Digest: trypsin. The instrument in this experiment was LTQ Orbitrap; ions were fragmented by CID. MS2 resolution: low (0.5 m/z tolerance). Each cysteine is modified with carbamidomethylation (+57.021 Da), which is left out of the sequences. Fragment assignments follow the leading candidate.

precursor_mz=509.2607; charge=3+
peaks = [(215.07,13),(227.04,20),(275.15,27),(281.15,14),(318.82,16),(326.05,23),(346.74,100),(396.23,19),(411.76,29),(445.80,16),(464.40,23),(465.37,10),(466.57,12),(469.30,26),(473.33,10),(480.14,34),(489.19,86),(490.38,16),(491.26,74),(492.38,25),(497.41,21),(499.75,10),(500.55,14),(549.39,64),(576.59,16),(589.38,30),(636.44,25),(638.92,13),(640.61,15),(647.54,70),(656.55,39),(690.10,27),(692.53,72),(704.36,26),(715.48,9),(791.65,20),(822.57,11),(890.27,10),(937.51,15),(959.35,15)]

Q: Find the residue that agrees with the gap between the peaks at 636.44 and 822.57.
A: Between the peaks lies a gap of 186.13, matching tryptophan (W), for which the residue mass is 186.08.

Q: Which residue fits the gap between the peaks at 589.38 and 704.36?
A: Between the peaks lies a gap of 114.98, matching aspartate (D), for which the residue mass is 115.03.

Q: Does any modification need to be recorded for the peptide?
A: No modifications to list.

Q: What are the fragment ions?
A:
mz,ion
549.39,y5
636.44,y6
318.82,y6(2+)
822.57,y7
411.76,y7(2+)
937.51,y8
469.30,y8(2+)
656.55,y11(2+)
215.07,b2
589.38,b5
704.36,b6
445.80,b7(2+)
489.19,b8(2+)
647.54,y11-18(2+)
473.33,b4-17
480.14,b8-18(2+)

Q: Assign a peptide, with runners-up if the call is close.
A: TIQFVDWSPTGFK [99%]

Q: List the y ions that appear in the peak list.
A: y5, y6, y7, y8 and y11.

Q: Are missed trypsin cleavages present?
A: None present.

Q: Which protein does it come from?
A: Tubulin alpha chain (TB927.1.2340, Q4GYY5), residues 340 to 352.

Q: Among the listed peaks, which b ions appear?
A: b2, b5, b6, b7 and b8.